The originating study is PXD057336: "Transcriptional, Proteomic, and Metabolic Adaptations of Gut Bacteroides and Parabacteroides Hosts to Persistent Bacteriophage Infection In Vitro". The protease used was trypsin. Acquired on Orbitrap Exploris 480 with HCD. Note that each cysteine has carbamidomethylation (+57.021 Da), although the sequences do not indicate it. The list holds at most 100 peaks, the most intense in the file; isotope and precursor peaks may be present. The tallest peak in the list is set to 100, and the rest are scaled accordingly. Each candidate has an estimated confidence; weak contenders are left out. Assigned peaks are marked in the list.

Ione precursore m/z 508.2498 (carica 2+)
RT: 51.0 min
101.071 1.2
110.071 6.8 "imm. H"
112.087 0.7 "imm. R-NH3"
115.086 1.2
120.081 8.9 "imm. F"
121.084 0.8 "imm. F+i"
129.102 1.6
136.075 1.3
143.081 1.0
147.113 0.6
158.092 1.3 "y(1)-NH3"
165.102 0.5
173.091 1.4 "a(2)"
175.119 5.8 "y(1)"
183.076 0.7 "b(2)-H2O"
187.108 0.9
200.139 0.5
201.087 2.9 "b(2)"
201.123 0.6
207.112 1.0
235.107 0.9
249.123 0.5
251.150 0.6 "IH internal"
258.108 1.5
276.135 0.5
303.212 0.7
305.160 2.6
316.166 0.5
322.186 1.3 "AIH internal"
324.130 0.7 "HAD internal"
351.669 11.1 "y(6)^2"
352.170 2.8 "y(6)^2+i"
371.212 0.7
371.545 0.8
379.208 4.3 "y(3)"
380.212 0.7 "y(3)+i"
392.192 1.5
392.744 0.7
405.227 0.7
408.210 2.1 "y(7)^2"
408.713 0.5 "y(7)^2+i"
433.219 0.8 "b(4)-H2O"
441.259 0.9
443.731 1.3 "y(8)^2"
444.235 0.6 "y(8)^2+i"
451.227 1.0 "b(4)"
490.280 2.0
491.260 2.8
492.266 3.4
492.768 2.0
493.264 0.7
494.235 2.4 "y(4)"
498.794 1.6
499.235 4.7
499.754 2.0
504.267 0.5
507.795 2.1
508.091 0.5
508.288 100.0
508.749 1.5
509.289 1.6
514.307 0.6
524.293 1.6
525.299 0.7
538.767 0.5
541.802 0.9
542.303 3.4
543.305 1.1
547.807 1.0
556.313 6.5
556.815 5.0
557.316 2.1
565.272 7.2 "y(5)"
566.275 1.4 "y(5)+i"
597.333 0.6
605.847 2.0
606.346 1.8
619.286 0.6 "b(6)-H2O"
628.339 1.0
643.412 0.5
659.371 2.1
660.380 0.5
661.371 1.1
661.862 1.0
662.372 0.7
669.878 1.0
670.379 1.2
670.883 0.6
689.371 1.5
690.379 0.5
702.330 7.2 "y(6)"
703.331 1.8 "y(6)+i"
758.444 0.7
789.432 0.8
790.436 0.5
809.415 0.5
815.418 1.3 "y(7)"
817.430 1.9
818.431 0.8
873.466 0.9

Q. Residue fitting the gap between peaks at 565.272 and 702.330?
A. A difference of 137.058 is observed; it matches histidine (H), residue mass 137.059.

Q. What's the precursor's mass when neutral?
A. Neutral mass: 1014.485 Da; formula: (m/z − 1.00728) × 2.

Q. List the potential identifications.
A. EAIHADFGR (confident, 98%)

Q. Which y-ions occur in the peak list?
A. y1, y3, y4, y5, y6, y7 and y8.